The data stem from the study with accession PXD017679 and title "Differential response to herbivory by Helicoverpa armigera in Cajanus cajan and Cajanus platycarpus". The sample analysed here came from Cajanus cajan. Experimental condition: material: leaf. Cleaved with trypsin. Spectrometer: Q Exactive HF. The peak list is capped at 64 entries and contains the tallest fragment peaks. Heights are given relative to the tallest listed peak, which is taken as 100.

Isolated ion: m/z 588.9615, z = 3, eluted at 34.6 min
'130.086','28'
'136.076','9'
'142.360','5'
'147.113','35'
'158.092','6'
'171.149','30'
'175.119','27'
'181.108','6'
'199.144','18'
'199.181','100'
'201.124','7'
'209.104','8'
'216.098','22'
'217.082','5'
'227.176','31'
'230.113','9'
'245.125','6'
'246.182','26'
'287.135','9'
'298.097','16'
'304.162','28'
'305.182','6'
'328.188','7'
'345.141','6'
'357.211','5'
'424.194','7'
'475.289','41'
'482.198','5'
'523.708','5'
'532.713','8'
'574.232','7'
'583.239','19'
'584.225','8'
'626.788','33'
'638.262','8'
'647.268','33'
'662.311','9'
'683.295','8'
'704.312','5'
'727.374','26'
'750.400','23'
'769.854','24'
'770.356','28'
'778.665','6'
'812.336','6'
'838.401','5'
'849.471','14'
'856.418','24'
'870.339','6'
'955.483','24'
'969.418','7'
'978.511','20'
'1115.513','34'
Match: LLTNAHC(+57.02)VEHDTQVK - 99%
Modified residues: carbamidomethylation on C7 | Theoretical neutral mass: 1763.8625 Da | Bond coverage: 10 of 14 | From protein: Protease Do-like 2, chloroplastic (KK1_010768, A0A151TWT3) | Residues: 151-165
Fragment assignments: y1-NH3 at 130.09; y1 at 147.11; int. AH-CO at 181.11; a2 at 199.18; int. AH at 209.10; int. TN at 216.10; int. DT at 217.08; b2 at 227.18; int. TQ at 230.11; y2 at 246.18; int. TNA at 287.14; int. HC(+57.02) at 298.10; int. DTQ at 345.14; y3-NH3 at 357.21; int. TNAH at 424.19; y4 at 475.29; int. HDTQ at 482.20; y10^2 at 626.79; y11^2 at 662.31; y6 at 727.37; y13^2 at 769.85; y13^2+i at 770.36; y7-H2O at 838.40; y7 at 856.42; y8 at 955.48; y9 at 1115.51